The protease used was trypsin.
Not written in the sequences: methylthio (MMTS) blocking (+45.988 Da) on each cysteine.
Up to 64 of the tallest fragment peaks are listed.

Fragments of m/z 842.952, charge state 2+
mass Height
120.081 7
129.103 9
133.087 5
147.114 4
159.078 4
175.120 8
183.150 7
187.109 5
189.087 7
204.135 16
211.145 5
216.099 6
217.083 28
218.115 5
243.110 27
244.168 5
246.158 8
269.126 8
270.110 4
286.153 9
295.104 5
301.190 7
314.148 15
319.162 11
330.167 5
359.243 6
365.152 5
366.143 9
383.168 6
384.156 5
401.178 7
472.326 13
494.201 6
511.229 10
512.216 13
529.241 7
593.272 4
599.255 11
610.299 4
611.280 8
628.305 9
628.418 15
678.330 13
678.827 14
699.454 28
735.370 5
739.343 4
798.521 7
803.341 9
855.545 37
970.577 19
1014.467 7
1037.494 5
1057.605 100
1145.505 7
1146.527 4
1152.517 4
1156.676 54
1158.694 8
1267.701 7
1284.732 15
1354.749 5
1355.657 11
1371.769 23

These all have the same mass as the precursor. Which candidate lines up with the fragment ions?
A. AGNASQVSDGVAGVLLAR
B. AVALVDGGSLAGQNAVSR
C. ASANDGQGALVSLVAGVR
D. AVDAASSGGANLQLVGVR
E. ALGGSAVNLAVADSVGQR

A, i.e. AGNASQVSDGVAGVLLAR. Matched fragment ions of the b and y series: 18 for A, 1 for B, 2 for C, 2 for D and 1 for E.

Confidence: high
Marked peaks:
- int. AS, 159.078
- y1+, 175.120
- int. VS, 187.109
- int. SQ, 216.099
- b3+, 243.110
- y2+, 246.158
- a4+, 286.153
- b4+, 314.148
- y3+, 359.243
- b5-H2O+, 383.168
- b5-NH3+, 384.156
- b5+, 401.178
- y4+, 472.326
- b6-H2O+, 511.229
- b6-NH3+, 512.216
- b6+, 529.241
- b7-H2O+, 610.299
- b7-NH3+, 611.280
- b7+, 628.305
- y6+, 628.418
- y7+, 699.454
- y8+, 798.521
- y9+, 855.545
- y10+, 970.577
- y11+, 1057.605
- y12+, 1156.676
- y13-NH3+, 1267.701
- y13+, 1284.732
- y14-NH3+, 1354.749
- y14+, 1371.769